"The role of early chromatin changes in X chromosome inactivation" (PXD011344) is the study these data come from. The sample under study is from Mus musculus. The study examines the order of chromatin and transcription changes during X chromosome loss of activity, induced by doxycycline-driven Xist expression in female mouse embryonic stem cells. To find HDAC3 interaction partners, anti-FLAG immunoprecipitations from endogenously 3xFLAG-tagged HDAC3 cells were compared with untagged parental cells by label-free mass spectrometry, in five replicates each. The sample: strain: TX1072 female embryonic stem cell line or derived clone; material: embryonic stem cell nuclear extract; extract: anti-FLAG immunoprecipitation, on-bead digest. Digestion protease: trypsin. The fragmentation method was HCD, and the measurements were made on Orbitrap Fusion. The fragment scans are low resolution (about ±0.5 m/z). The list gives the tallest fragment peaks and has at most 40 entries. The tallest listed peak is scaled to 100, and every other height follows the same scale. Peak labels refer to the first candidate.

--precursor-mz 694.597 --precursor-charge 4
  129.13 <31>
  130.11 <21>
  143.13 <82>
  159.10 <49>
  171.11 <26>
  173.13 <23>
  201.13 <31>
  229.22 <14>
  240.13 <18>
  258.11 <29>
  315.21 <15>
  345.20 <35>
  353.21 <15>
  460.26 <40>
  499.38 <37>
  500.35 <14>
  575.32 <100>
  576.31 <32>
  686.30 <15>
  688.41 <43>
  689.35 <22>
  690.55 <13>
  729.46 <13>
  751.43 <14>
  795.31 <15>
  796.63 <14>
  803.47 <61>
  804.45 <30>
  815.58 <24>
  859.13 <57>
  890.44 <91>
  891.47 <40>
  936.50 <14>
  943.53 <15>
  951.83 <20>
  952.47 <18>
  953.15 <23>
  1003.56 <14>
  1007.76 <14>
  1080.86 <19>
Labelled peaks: 345.20 is y3, 173.13 is y3++, 460.26 is y4, 575.32 is y5, 688.41 is y6, 803.47 is y7, 890.44 is y8, 1003.56 is y9, 751.43 is y13++, 815.58 is y14++, 859.13 is y15++, 951.83 is y16++, 1080.86 is y18++, 171.11 is b2, 258.11 is b3, 240.13 is b3-H2O, 353.21 is b4-H2O, 143.13 is a2, 159.10 is imm(W), 576.31 is y5 isotope, 689.35 is y6 isotope, 804.45 is y7 isotope, 891.47 is y8 isotope
Putative peptide: GISLNMEQWSQLKEQISDIDDAVR, probability 0.99
PTMs: none
Elemental formula: C118H191N33O42S
Cleavages seen: 14 of 23
Source protein: Activated RNA polymerase II transcriptional coactivator p15 (Sub1, P11031)
Order not fixed by the main ion series: G1-I2, L4-M6, E7-Q8, L12-Q15, A22-R24